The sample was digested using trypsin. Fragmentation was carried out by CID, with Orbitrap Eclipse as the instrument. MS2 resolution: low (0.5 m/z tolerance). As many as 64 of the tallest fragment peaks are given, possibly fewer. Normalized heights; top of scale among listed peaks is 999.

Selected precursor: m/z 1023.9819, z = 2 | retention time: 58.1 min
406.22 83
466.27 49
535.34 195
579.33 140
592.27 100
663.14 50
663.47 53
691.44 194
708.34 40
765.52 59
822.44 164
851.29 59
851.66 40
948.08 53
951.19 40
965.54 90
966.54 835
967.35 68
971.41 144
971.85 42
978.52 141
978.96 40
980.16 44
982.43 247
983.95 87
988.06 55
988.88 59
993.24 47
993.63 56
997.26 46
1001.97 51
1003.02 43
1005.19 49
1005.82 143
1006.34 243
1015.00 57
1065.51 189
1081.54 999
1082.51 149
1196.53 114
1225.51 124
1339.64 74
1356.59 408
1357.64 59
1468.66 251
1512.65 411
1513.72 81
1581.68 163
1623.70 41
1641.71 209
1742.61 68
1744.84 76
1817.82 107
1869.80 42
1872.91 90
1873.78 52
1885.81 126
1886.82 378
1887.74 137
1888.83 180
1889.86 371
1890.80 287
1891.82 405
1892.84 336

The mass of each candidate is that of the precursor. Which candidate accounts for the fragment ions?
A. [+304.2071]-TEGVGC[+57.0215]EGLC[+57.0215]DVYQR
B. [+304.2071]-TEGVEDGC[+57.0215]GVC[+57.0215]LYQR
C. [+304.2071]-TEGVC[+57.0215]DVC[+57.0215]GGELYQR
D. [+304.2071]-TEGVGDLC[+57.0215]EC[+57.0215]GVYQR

Answer C: [+304.2071]-TEGVC[+57.0215]DVC[+57.0215]GGELYQR.

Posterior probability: 99%
Marked peaks: [(1081.54, "y9"), (966.54, "b6"), (1512.65, "y13"), (1356.59, "y11"), (1468.66, "b11"), (982.43, "y8"), (1641.71, "y14"), (535.34, "b2"), (691.44, "b4"), (1065.51, "b7"), (822.44, "y7"), (1581.68, "b12"), (1082.51, "y9 isotope"), (579.33, "y4"), (1225.51, "b8"), (1196.53, "y10"), (592.27, "b3"), (1872.91, "b14"), (965.54, "y8-17"), (406.22, "b1"), (1513.72, "y13 isotope"), (1744.84, "b13"), (1339.64, "b10"), (967.35, "b6 isotope"), (1357.64, "y11 isotope"), (765.52, "y6"), (1015.00, "prec-18^2"), (663.47, "a4"), (1873.78, "b14 isotope"), (466.27, "y3"), (1623.70, "y14-18"), (708.34, "y5")]